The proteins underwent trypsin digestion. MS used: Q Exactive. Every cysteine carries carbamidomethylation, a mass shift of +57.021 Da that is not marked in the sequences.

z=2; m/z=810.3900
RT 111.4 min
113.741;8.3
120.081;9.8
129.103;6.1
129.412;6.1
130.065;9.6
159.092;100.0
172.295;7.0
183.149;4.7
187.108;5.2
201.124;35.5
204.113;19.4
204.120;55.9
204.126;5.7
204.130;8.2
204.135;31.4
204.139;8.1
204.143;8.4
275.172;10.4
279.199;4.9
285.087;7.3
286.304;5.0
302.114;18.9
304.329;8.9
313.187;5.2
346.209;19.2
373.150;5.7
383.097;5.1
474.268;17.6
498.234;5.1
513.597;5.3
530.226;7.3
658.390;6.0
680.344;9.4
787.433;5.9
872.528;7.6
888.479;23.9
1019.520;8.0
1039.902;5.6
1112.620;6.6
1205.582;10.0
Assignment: DLWDAMTEAIQAAGK, 0.95
Formula: C70H110N18O24S
Matched intensity: 59%
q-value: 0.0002
Residues whose order the peaks leave open: D1-W3, A9-I10, G14-K15
Peak labels:
* 129.10 = y1-H2O
* 159.09 = Imm-W
* 187.11 = y2-NH3
* 201.12 = a2
* 204.14 = y2
* 275.17 = y3
* 302.11 = internal WD
* 313.19 = internal AIQ
* 346.21 = y4
* 373.15 = internal WDA
* 474.27 = y5
* 530.23 = b4
* 658.39 = y7
* 787.43 = y8
* 888.48 = y9
* 1019.52 = y10
* 1205.58 = y12